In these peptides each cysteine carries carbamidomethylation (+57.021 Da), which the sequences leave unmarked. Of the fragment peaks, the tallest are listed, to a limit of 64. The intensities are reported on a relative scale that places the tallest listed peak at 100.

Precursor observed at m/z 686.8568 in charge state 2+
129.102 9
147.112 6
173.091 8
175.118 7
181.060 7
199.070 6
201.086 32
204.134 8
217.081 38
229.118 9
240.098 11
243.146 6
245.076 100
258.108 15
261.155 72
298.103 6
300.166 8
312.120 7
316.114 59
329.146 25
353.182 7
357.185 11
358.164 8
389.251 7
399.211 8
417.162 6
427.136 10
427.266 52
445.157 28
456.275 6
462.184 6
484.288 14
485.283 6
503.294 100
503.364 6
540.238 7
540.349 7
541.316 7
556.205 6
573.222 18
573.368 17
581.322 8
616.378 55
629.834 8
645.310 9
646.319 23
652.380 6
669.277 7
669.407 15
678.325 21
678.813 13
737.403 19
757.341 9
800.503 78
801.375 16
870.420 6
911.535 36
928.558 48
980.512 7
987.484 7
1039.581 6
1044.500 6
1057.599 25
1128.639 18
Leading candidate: DEAEQLALK(+114.04)GGK
Match probability: 0.50
Could also be: DEAEQIALK(+114.04)GGK (0.50)
Fragment annotation for the first candidate: y1-H2O 129.10, y1 147.11, int EA-CO 173.09, int EA 201.09, y2 204.13, a2 217.08, int EQ-H2O 240.10, y3-H2O 243.15, b2 245.08, int EQ 258.11, y3 261.16, b3-H2O 298.10, int K(+114.04)G 300.17, b3 316.11, int AEQ 329.15, int K(+114.04)GG 357.19, a4 417.16, int ALK(+114.04) 427.27, b4 445.16, y8-NH3++ 456.28, int ALK(+114.04)G 484.29, y4-H2O 485.28, y4 503.29, int LALK(+114.04) 540.35, b5 573.22, y5 616.38, b6-NH3 669.28, b7 757.34, y7 800.50, b8 870.42, y8-NH3 911.54, y8 928.56, y9-H2O 1039.58, y9 1057.60, y10 1128.64

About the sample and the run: The sample derives from Mus musculus. Tibialis anterior muscles pooled per group (3-6 mice), proteins extracted and trypsin digested, diGly (K-ε-GG) peptides enriched with the PTMScan Ubiquitin Remnant Motif kit, LC-MS/MS on Orbitrap Fusion Lumos. Cleavage enzyme: trypsin. Acquired on Orbitrap Fusion Lumos with HCD.